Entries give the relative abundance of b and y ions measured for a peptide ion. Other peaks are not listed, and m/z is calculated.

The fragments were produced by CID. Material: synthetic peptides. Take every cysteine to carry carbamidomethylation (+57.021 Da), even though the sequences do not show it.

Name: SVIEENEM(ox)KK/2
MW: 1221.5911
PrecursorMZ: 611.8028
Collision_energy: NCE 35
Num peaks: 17
187.108 6 b2
275.208 1 y2
300.192 6 b3
397.689 3 y6^2
422.243 6 y3
429.234 4 b4
462.211 9 y7^2
518.753 100 y8^2
551.286 4 y4
558.277 1 b5
568.287 4 y9^2
665.329 13 y5
794.371 20 y6
801.362 3 b7
923.414 28 y7
1036.498 19 y8
1076.493 1 b9

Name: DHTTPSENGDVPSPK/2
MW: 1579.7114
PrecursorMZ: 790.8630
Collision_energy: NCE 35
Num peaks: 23
244.166 2 y2
253.093 15 b2
331.198 1 y3
354.141 5 b3
428.250 11 y4
455.188 10 b4
527.319 28 y5
563.772 3 y11^2
614.296 2 y12^2
699.367 2 y7
733.350 15 y14^2
768.316 8 b7
813.410 5 y8
882.359 1 b8
939.380 1 b9
942.453 2 y9
1029.485 3 y10
1054.407 23 b10
1126.537 100 y11
1153.476 18 b11
1227.585 31 y12
1328.633 28 y13
1337.560 4 b13

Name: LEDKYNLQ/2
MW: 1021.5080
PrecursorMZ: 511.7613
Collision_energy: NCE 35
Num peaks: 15
147.076 6 y1
243.134 40 b2
260.160 10 y2
358.161 6 b3
374.203 3 y3
438.727 4 b7^2
455.219 5 y7^2
486.256 7 b4
537.267 5 y4
649.319 4 b5
665.362 6 y5
763.362 19 b6
780.389 100 y6
876.446 61 b7
909.431 10 y7

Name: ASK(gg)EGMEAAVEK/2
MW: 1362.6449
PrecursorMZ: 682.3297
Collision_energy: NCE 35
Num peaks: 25
276.155 13 y2
375.224 14 y3
401.214 19 b3
424.184 1 b7^2
446.261 17 y4
459.703 4 b8^2
482.226 4 y9^2
495.221 2 b9^2
517.298 24 y5
530.257 22 b4
544.756 2 b10^2
587.278 4 b5
603.295 100 y10^2
609.277 3 b11^2
646.341 44 y6
718.319 8 b6
777.381 13 y7
834.403 96 y8
847.361 9 b7
918.399 9 b8
963.445 73 y9
989.436 17 b9
1088.504 22 b10
1205.583 2 y10
1217.547 10 b11

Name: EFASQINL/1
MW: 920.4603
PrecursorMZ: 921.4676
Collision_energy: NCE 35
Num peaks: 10
277.118 2 b2
348.155 2 b3
359.229 2 y3
435.187 2 b4
487.287 9 y4
563.246 27 b5
574.320 16 y5
645.357 15 y6
676.330 100 b6
790.373 50 b7

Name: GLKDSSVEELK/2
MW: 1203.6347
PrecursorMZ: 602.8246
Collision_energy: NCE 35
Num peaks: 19
260.197 15 y2
299.208 3 b3
389.239 6 y3
396.211 4 y7^2
414.235 16 b4
473.230 2 b9^2
501.267 6 b5
518.282 100 y4
574.314 4 y10^2
588.299 2 b6
617.350 4 y5
687.367 5 b7
704.383 12 y6
791.415 34 y7
816.410 4 b8
906.441 73 y8
945.452 18 b9
1034.536 10 y9
1058.536 10 b10

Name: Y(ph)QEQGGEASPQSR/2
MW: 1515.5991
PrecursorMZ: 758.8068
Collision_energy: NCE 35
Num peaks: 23
262.151 3 y2
372.096 22 b2
390.210 1 y3
487.262 100 y4
501.138 8 b3
573.263 3 y11^2
574.294 59 y5
629.197 9 b4
637.292 1 y12^2
645.331 35 y6
686.218 8 b5
743.240 3 b6
774.374 8 y7
831.396 13 y8
872.282 17 b7
888.417 38 y9
943.319 27 b8
1016.476 21 y10
1030.351 45 b9
1127.404 3 b10
1145.518 23 y11
1255.463 4 b11
1342.495 3 b12